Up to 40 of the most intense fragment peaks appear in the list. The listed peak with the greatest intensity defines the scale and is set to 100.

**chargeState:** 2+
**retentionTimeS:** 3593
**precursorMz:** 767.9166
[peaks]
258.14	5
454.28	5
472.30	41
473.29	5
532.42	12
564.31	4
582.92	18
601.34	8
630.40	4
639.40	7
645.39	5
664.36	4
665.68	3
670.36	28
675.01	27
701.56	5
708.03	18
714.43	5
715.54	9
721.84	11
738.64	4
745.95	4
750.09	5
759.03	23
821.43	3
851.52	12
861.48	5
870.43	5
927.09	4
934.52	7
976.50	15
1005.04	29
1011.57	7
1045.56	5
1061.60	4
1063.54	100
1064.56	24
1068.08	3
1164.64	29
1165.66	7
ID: SVAITPDHLEPRLS
Conf.: 99%
Also possible: none in contention
Molecular formula: C67H111N19O22; Calculated monoisotopic mass: 1533.8151 Da; Matched intensity: 66%; Species: Homo sapiens; Peptide ends: one end was not made by the enzyme; Order not shown by the fragments: S1-V2, P6-D7, E10-S14
Peak annotations: y5 at 601.34, y6 at 714.43, y7 at 851.52, y9 at 1063.54, y10 at 1164.64, y10²⁺ at 582.92, y11²⁺ at 639.40, y12²⁺ at 675.01, b3 at 258.14, b8 at 821.43, b9 at 934.52, y11-H2O²⁺ at 630.40, y4 or b5 at 472.30, y9²⁺ or b10²⁺ at 532.42, b13²⁺ or y13-H2O²⁺ at 715.54, p-H2O²⁺ at 759.03, y9 isotope at 1064.56, y10 isotope at 1165.66

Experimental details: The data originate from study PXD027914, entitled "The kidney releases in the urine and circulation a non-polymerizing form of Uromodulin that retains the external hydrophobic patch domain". Sample: Homo sapiens. Conditions of this sample: method: Orbitrap Fusion Lumos, chymotrypsin digest, CID. The enzyme used for digestion was chymotrypsin. Fragmentation = CID. Fragment tolerance: 0.5 m/z.